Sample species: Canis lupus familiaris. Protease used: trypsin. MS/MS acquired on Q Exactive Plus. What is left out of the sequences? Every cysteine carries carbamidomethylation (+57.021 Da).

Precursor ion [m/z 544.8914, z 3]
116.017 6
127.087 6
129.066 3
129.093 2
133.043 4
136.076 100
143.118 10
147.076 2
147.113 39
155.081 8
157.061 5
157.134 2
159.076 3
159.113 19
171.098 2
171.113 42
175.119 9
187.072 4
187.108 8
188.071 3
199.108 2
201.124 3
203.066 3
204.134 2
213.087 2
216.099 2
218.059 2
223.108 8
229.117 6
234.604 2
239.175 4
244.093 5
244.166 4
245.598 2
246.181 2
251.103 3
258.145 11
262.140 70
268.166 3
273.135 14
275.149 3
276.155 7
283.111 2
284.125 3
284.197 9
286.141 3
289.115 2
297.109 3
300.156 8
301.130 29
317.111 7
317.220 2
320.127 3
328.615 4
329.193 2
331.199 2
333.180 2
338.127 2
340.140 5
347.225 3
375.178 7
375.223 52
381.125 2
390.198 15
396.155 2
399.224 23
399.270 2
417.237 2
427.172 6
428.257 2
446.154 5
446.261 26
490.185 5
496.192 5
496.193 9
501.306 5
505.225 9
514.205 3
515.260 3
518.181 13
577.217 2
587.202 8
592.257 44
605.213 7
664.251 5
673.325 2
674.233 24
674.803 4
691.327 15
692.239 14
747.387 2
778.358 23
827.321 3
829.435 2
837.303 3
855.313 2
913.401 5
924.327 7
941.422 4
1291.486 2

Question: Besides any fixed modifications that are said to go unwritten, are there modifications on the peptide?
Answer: No, nothing to report.

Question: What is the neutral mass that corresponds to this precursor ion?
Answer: 1631.652 Da. Working: subtract the proton mass 1.00728 from the m/z, then multiply by 3.

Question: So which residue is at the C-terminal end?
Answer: That is lysine (K).

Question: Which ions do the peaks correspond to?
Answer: [(136.076, "imm(Y)"), (592.257, "y5"), (147.113, "y1"), (301.130, "b2"), (674.233, "b6-H2O"), (778.358, "y7"), (159.113, "internal-SV-CO"), (691.327, "y6"), (390.198, "y3"), (273.135, "a2"), (692.239, "b6"), (518.181, "b4"), (258.145, "y2-H2O"), (505.225, "y4"), (587.202, "b5-H2O"), (187.108, "internal-SV"), (223.108, "internal-SY-CO"), (605.213, "b5"), (924.327, "b8-H2O"), (317.111, "internal-SDN"), (276.155, "y2"), (340.140, "b3-H2O"), (446.154, "internal-SDNE"), (490.185, "a4"), (664.251, "a6"), (244.093, "internal-NE"), (133.043, "imm(C(cam))"), (941.422, "y8"), (251.103, "internal-SY"), (203.066, "internal-SD"), (837.303, "b7-H2O"), (855.313, "b7"), (381.125, "internal-YGC"), (216.099, "internal-NE-CO"), (218.059, "internal-GC"), (577.217, "a5")]

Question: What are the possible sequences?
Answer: {"HYGCSSYSVSDNEK": "99%"}